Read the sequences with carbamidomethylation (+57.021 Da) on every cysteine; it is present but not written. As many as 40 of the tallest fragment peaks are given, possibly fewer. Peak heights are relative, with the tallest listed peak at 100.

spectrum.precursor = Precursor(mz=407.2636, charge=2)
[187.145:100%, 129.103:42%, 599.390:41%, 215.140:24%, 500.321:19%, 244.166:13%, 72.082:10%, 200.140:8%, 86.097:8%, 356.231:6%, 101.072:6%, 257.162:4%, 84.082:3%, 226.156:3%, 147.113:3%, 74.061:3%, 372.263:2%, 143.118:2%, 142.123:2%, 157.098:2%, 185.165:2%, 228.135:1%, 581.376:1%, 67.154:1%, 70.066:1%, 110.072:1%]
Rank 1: TIVGAKPK
Confidence in the match: confident
Molecular formula: C37H68N10O10; Error: +0.8 ppm; Cleavages seen: 5 of 7; Protein's organism: Streptomyces rimosus; Precursor neutral mass: 812.513 Da; Order not shown by the fragments: T1-I2, G4-A5
Assigned peaks: [(70.066, "imm(P)"), (72.082, "imm(V)"), (74.061, "a1"), (84.082, "imm(K-NH3)"), (86.097, "imm(L/I)"), (129.103, "y1-H2O"), (147.113, "y1"), (157.098, "int. VG"), (187.145, "a2"), (200.140, "int. AK"), (215.140, "b2"), (226.156, "y2-H2O"), (228.135, "int. VGA"), (244.166, "y2"), (257.162, "int. GAK"), (356.231, "int. VGAK"), (372.263, "y3"), (500.321, "y5"), (599.390, "y6")]

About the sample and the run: Sample species: Streptomyces rimosus subsp. rimosus. Sample details: material: cells. The proteins underwent trypsin digestion. The spectra were recorded on Q Exactive HF. Charge deconvolution was applied to those fragments whose charge was readable.